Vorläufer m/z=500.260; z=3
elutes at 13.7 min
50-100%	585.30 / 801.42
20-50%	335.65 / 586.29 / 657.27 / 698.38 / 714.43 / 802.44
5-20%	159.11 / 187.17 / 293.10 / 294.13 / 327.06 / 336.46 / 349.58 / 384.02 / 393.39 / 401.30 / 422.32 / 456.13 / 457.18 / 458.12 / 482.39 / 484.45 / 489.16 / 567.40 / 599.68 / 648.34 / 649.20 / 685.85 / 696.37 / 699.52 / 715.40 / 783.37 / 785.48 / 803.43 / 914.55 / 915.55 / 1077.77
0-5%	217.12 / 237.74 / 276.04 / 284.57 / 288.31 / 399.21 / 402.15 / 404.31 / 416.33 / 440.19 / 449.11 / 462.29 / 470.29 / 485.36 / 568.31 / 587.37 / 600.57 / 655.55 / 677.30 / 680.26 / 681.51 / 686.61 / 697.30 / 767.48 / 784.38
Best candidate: DANRQISEYKFK
Assignment confidence: confident, 99%
Next best: none
PTMs: none
Molecular formula: C66H103N19O21
Calculated monoisotopic mass: 1497.7576 Da
Matched intensity: 63%
Bonds covered: 5 of 11
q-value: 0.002
Organism: Mus musculus
Observed mass: 1497.758 Da
Peaks accounted for: b5+ or y4+ at 585.30 | y6+ at 801.42 | y5+ at 714.43 | y6+ isotope at 802.44 | b6+ at 698.38 | y10++ at 657.27 | y5+ isotope at 715.40 | y6++ at 401.30 | y2+ at 294.13 | y7++ or b8++ at 458.12 | b2+ at 187.17 | y7+ or b8+ at 914.55 | b6+ isotope at 699.52 | a2+ at 159.11 | y3+ at 422.32 | b5++ or y4++ at 293.10 | b7++ at 393.39 | b7+ at 785.48 | y5-H2O+ at 696.37 | b4-NH3+ at 440.19 | y3-H2O+ at 404.31

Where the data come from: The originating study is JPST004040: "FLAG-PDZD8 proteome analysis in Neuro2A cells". Organism: Mus musculus. Recorded for this sample: strain: Neuro2A; material: cells; extract: anti-FLAG immunoprecipitate, SDS-PAGE gel. Digestion protease: trypsin. Spectra were acquired by CID fragmentation; the instrument was LTQ Orbitrap. Fragment masses are of low resolution, good to about 0.5 m/z.